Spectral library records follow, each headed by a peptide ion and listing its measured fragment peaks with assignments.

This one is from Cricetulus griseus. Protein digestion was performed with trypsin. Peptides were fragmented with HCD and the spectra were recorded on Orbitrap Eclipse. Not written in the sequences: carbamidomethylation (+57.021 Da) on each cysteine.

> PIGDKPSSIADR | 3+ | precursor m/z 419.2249
[136.0753]=100
[141.1018]=14
[143.1178]=17
[147.1126]=51
[149.0229]=55
[155.1177]=34
[169.0960]=21
[171.0762]=17
[175.1186]=49 y(1)
[181.0964]=31 y(3)^2
[183.1485]=48 a(2)
[187.1074]=14
[187.1434]=25
[189.0863]=54
[203.1209]=46
[217.0817]=37
[231.1168]=12
[235.1180]=15
[283.1393]=12
[303.6830]=38
[304.1809]=18
[338.1833]=17
[361.1842]=12 y(3)
[412.8769]=13
[413.2164]=12 precursor-H2O^3
[438.2708]=59
[472.2744]=12
[515.3300]=50
[522.2566]=14
[523.2653]=30 y(10)^2
[557.3313]=24
[561.2937]=12 y(5)
[578.2714]=13
[579.8046]=27 y(11)^2
[606.3596]=33
[621.3287]=69
[648.3300]=15 y(6)
[675.3591]=53
[745.3818]=57 y(7)
[765.3783]=15 b(8)-NH3
Assignment confidence: 0.99